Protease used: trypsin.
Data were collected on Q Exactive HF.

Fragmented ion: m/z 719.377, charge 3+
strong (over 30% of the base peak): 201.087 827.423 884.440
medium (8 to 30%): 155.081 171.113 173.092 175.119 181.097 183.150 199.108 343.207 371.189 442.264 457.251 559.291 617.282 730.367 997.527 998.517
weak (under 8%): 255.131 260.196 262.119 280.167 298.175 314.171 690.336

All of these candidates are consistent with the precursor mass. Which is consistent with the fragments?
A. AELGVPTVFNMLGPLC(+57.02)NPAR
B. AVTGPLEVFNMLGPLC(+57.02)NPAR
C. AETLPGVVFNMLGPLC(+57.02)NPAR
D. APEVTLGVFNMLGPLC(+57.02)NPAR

AELGVPTVFNMLGPLC(+57.02)NPAR, option A. The b and y ion matches total 11 for A, 9 for B, 9 for C and 8 for D.

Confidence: 0.90
Matched peaks: y1 = 175.119 | y3 = 343.207 | y4 = 457.251 | y5 = 617.282 | y6 = 730.367 | y7 = 827.423 | y8 = 884.440 | y9 = 997.527 | b2 = 201.087 | b3 = 314.171 | b4 = 371.189 | a2 = 173.092 | internal-GP = 155.081 | internal-LG = 171.113 | internal-PT-H2O = 181.097 | internal-PT = 199.108 | internal-FN = 262.119 | internal-VPT-H2O = 280.167 | internal-VPT = 298.175 | internal-PTVFN = 559.291